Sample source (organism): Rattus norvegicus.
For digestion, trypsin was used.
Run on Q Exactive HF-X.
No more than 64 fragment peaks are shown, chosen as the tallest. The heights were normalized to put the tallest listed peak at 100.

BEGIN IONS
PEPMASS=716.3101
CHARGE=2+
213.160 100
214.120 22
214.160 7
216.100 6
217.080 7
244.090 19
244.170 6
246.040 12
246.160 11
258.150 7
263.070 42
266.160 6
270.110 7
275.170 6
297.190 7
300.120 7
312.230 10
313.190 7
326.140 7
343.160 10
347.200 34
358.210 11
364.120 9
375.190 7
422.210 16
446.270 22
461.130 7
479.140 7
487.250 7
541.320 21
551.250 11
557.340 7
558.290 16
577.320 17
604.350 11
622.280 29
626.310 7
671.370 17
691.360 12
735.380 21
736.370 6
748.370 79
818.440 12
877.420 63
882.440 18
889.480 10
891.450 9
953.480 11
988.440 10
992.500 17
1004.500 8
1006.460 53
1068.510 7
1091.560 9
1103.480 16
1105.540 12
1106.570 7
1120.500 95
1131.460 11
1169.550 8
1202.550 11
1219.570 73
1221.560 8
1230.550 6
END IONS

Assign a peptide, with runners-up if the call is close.
* DM(ox)TDAFLAEM(ox)QK (99%)

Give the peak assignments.
275.170 is y2+ +QK, 422.210 is y3+ +M(ox), 551.250 is y4+ +E, 622.280 is y5+ +A, 735.380 is y6+ +L, 882.440 is y7+ +F, 953.480 is y8+ +A, 1068.510 is y9+ +D, 1169.550 is y10+ +T, 263.070 is b2+ +DM(ox), 364.120 is b3+ +T, 479.140 is b4+ +D, 258.150 is y2-NH3+, 358.210 is y3-CH4SO+, 487.250 is y4-CH4SO+, 558.290 is y5-CH4SO+, 671.370 is y6-CH4SO+, 818.440 is y7-CH4SO+, 889.480 is y8-CH4SO+, 1004.500 is y9-CH4SO+, 300.120 is b3-CH4SO+, 461.130 is b4-H2O+

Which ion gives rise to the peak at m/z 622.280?
That's y5+ at m/z 622.280, in other words the last 5 residues (AEMQK), charge 1+.

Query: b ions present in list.
b2, b3 and b4.